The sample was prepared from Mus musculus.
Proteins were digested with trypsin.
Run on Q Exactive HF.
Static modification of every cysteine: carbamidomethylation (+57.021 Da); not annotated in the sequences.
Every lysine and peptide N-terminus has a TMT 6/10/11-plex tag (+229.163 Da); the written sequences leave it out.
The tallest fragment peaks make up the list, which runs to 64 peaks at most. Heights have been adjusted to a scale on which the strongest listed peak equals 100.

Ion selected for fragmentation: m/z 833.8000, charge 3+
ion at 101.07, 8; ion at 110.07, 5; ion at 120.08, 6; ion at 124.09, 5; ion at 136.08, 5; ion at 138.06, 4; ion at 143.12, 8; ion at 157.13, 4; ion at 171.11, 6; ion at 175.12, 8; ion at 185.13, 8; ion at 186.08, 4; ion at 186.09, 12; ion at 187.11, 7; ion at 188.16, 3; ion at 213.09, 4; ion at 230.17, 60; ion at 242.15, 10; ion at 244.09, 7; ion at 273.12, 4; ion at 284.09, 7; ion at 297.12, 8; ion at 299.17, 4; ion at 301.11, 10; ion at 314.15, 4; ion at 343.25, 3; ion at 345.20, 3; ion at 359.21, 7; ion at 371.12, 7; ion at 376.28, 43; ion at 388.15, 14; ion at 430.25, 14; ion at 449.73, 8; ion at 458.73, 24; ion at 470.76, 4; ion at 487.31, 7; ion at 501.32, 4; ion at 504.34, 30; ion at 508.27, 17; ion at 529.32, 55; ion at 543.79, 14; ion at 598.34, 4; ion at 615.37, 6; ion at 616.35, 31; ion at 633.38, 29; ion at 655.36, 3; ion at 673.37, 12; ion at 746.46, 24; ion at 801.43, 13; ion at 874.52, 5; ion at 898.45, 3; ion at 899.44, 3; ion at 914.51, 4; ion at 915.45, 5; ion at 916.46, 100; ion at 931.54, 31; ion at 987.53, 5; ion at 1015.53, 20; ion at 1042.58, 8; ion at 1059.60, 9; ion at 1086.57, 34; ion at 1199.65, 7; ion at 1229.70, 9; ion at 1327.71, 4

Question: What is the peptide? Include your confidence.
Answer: EAVSGQDVALAGLQGQLEQK
Estimated probability: 0.99
Other candidates: none in contention

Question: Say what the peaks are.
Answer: 376.28: y1 | 504.34: y2 | 633.38: y3 | 746.46: y4 | 874.52: y5 | 931.54: y6 | 1059.60: y7 | 1229.70: y9 | 359.21: b1 | 430.25: b2 | 529.32: b3 | 616.35: b4 | 673.37: b5 | 801.43: b6 | 916.46: b7 | 1015.53: b8 | 1086.57: b9 | 1199.65: b10 | 1327.71: b12 | 487.31: y2-17 | 615.37: y3-18 | 914.51: y6-17 | 1042.58: y7-17 | 598.34: b4-18 | 655.36: b5-18 | 898.45: b7-18 | 899.44: b7-17 | 501.32: a3 | 987.53: a8 | 143.12: internal AV-28 | 157.13: internal AL-28 | 171.11: internal AV | 185.13: internal AL | 186.09: internal GQ | 187.11: internal VS | 242.15: internal LQ | 244.09: internal QD | 273.12: internal SGQ | 299.17: internal GLQ | 301.11: internal GQD | 314.15: internal QGQ | 388.15: internal SGQD | 101.07: immonium Q | 230.17: whole tag

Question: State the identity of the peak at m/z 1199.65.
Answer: m/z 1199.65 represents b10, namely the first 10 residues (EAVSGQDVAL), charge 1+.

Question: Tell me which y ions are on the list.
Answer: y1, y2, y3, y4, y5, y6, y7 and y9.

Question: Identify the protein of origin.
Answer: Golgin subfamily A member 4 (Golga4, Q91VW5), residues 1114 to 1133.